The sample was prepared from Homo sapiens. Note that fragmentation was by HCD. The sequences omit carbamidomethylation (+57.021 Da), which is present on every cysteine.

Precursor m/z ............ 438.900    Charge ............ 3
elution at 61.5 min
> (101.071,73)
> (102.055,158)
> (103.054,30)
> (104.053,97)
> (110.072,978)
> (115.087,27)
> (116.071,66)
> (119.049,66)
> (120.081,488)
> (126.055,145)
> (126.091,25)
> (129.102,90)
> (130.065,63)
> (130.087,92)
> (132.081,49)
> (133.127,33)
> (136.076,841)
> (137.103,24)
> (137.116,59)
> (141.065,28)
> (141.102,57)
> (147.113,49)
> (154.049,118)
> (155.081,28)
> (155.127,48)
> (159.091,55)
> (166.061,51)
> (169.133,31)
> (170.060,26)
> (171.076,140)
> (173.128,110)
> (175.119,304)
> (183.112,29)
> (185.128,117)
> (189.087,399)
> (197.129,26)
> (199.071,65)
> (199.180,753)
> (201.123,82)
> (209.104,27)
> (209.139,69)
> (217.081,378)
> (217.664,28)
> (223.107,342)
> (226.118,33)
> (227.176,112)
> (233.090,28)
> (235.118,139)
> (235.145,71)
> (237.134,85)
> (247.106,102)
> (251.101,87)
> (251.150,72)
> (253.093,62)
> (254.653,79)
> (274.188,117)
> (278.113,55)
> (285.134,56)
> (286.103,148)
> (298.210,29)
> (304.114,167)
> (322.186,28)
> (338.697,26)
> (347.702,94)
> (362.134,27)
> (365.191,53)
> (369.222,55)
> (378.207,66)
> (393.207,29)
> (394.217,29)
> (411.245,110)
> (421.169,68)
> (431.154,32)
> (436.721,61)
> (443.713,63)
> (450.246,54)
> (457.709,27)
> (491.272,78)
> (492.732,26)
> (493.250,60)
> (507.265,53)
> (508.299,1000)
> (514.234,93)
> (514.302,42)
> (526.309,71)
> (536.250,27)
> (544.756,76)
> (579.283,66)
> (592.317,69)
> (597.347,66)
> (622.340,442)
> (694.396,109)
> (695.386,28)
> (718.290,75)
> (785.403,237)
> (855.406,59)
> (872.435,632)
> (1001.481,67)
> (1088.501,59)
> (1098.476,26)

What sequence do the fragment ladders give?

Charge 3+ and m/z 438.900 put the neutral mass of the precursor at 1313.678 Da.

In the y series, reading runs from the C-terminus and begins at water plus a proton (19.018):
y1 175.119: +156.101 = R
y2 274.188: +99.069 = V
y3 411.245: +137.057 = H
y4 508.299: +97.054 = P
y5 622.340: +114.041 = N
y6 785.403: +163.063 = Y
y7 872.435: +87.032 = S
y8 1001.481: +129.046 = E
y9 1088.501: +87.020 = S
Step from the last y ion to MH+: 226.18 = maybe L/I + L/I

What the steps support is [gap 226.18]SESYNPHVR; they leave the rest open.

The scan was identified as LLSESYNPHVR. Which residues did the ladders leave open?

- LL: calculated 226.168, observed 226.18
Total: 1313.673 Da calculated, 1313.678 Da from the precursor.

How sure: almost certain, 99%
Peak annotations: y1 175.119 | y2 274.188 | y3 411.245 | y4 508.299 | y4²⁺ 254.653 | y5 622.340 | y6 785.403 | y6²⁺ 393.207 | y7 872.435 | y7²⁺ 436.721 | y8 1001.481 | y9 1088.501 | y9²⁺ 544.756 | b2 227.176 | y3-NH3 394.217 | y4-NH3 491.272 | y7-NH3 855.406 | y8-NH3²⁺ 492.732 | y9-NH3²⁺ 536.250 | a2 199.180 | int. LS-CO 173.128 | int. LS-H2O 183.112 | int. SE-CO 189.087 | int. SE-H2O 199.071 | int. LS 201.123 | int. HV-CO 209.139 | int. SE 217.081 | int. SY-CO 223.107 | int. SY-H2O 233.090 | int. PH 235.118 | int. HV 237.134 | int. SY 251.101 | int. YN 278.113 | int. SES-H2O 286.103 | int. SES 304.114 | E immonium 102.055 | H immonium 110.072 | Y immonium 136.076